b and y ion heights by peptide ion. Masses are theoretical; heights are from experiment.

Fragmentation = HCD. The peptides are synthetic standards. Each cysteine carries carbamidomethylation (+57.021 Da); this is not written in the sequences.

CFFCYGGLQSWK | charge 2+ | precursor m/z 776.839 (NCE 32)
308.106(1.00) b2
775.410(0.64) y7
1098.504(0.64) y9
455.175(0.58) b3
1245.572(0.57) y10
938.473(0.54) y8
420.224(0.31) y3
147.113(0.19) y1
333.192(0.17) y2
548.283(0.17) y4
718.388(0.13) y6
661.367(0.04) y5

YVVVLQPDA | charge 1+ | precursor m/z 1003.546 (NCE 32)
362.207(1.00) b3
263.139(0.79) b2
302.135(0.41) y3
461.276(0.36) b4
205.082(0.13) y2
574.360(0.09) b5
430.193(0.03) y4
702.419(0.02) b6

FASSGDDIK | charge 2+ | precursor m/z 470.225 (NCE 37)
260.197(1.00) y2
721.336(0.81) y7
219.113(0.65) b2
147.113(0.55) y1
792.373(0.31) y8
634.304(0.30) y6
547.272(0.28) y5
375.224(0.27) y3
490.251(0.08) y4
306.145(0.04) b3
565.225(0.01) b6
317.656(0.01) y6++

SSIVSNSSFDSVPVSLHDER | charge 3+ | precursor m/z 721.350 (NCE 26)
952.485(1.00) y8
888.413(0.61) y16++
288.155(0.41) b3
937.948(0.30) y17++
476.746(0.28) y8++
304.162(0.16) y2
844.897(0.15) y15++
387.224(0.15) b4
756.363(0.13) y6
787.876(0.12) y14++
744.360(0.10) y13++
556.247(0.09) y4
1138.585(0.07) y10
700.844(0.06) y12++
1253.612(0.06) y11
175.071(0.06) b2
1051.553(0.05) y9
929.945(0.05) b18++
627.310(0.04) y11++
669.331(0.03) y5
474.256(0.03) b5
994.490(0.03) y18++
175.119(0.03) y1
1400.680(0.03) y12
855.432(0.03) y7
675.331(0.02) b7
378.685(0.02) y6++
569.796(0.02) y10++
526.280(0.01) y9++
1111.490(0.01) b11
1487.713(0.01) y13
762.363(0.01) b8
1038.006(0.01) y19++